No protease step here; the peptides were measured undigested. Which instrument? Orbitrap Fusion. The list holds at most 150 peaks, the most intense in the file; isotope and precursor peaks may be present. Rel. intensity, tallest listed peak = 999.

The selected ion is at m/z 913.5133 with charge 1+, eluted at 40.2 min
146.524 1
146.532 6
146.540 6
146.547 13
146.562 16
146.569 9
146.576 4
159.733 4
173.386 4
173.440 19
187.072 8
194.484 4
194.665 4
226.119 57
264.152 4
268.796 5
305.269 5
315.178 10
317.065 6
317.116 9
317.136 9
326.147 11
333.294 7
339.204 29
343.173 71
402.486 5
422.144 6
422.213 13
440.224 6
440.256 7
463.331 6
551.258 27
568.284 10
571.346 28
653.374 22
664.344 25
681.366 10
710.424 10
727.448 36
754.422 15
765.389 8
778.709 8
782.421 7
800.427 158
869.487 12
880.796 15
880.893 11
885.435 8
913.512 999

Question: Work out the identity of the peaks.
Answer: 187.072 b2, 315.178 a3, 339.204 int PQI, 343.173 b3, 422.213 b4-18, 440.224 b4, 551.258 b5-17, 568.284 b5, 571.346 y5, 653.374 a6, 664.344 b6-17, 681.366 b6, 710.424 y6-17, 727.448 y6, 754.422 a7, 765.389 b7-17, 782.421 b7, 913.512 precursor

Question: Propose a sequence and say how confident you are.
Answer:
1. GERPQITI: secure

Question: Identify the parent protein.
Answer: Histone acetyltransferase KAT5 (KAT5, Q92993), residues 434 to 441.

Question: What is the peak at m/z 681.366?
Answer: For m/z 681.366, the assignment is b6: the first 6 residues (GERPQI), charge 1+.

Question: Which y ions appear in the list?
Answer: y5 and y6.

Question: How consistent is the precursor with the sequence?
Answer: m/z (calc) = 913.5102; error = +3.4 ppm.